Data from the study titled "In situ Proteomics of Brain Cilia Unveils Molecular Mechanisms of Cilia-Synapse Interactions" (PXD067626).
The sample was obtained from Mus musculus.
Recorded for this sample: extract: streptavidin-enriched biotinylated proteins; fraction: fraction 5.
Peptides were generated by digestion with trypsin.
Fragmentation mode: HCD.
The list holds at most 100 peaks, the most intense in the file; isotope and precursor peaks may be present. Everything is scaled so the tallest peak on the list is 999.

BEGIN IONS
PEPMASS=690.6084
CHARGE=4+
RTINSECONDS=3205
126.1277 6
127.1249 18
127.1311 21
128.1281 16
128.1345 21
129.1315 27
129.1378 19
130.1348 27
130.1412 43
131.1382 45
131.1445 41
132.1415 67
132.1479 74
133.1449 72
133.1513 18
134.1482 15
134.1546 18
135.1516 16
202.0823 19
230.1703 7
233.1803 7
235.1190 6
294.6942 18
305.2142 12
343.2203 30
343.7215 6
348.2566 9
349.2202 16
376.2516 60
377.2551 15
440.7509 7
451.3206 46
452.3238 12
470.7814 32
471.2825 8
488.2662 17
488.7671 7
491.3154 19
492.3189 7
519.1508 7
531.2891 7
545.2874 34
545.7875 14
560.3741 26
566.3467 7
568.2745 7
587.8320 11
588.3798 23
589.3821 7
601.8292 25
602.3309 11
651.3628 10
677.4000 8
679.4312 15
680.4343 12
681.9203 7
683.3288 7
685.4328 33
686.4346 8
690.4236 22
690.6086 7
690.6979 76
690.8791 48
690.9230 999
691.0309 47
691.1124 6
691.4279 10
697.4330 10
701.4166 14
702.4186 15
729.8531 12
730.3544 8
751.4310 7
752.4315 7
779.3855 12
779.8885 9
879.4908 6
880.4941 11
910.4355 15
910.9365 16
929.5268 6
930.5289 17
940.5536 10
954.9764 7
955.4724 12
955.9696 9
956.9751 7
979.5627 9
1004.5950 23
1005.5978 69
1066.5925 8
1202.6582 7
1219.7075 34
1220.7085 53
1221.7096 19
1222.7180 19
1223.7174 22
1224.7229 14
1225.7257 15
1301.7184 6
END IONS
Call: [TMTpro]-ALAHYDNIVC[Carbamidomethyl]QDDPSAPHK[TMTpro] - 0.99
Modified residues: a TMTpro tag on the N-terminus, carbamidomethylation on C10 and a TMTpro tag on K19
Elemental formula: C108[13C]14H189N29[15N]4O37S
Calculated mass: 2758.3994 Da
Precursor mass error: +1.8 ppm
Share of listed intensity explained: 40%
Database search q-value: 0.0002
Source protein: Chondroitin sulfate proteoglycan 5 (Cspg5, Q71M36)
Location: 503-521
Precursor neutral mass: 2758.404 Da
Matched peaks: 451.3206 = y1 | 588.3798 = y2 | 294.6942 = y2^2 | 685.4328 = y3 | 343.2203 = y3^2 | 940.5536 = y6 | 470.7814 = y6^2 | 729.8531 = y10^2 | 779.3855 = y11^2 | 376.2516 = b1 | 560.3741 = b3 | 697.4330 = b4 | 349.2202 = b4^2 | 488.2662 = b6^2 | 545.2874 = b7^2 | 1202.6582 = b8 | 601.8292 = b8^2 | 1301.7184 = b9 | 651.3628 = b9^2 | 910.4355 = b13^2 | 348.2566 = a1 | 690.6086 = prec^4 | 235.1190 = int. PH | 519.1508 = int. C[Carbamidomethyl]QDD | 305.2142 = whole tag | 126.1277 = reporter | 127.1249 = reporter | 127.1311 = reporter | 128.1281 = reporter | 128.1345 = reporter | 129.1315 = reporter | 129.1378 = reporter | 130.1348 = reporter | 130.1412 = reporter | 131.1382 = reporter | 131.1445 = reporter | 132.1415 = reporter | 132.1479 = reporter | 133.1449 = reporter | 133.1513 = reporter | 134.1482 = reporter | 134.1546 = reporter | 135.1516 = reporter | 343.7215 = y3^2 iso1 | 377.2551 = b1 iso1 | 452.3238 = y1 iso1 | 471.2825 = y6^2 iso1 | 488.7671 = b6^2 iso1 | 545.7875 = b7^2 iso1 | 589.3821 = y2 iso1 | 602.3309 = b8^2 iso1 | 686.4346 = y3 iso1 | 730.3544 = y10^2 iso1 | 779.8885 = y11^2 iso1 | 910.9365 = b13^2 iso1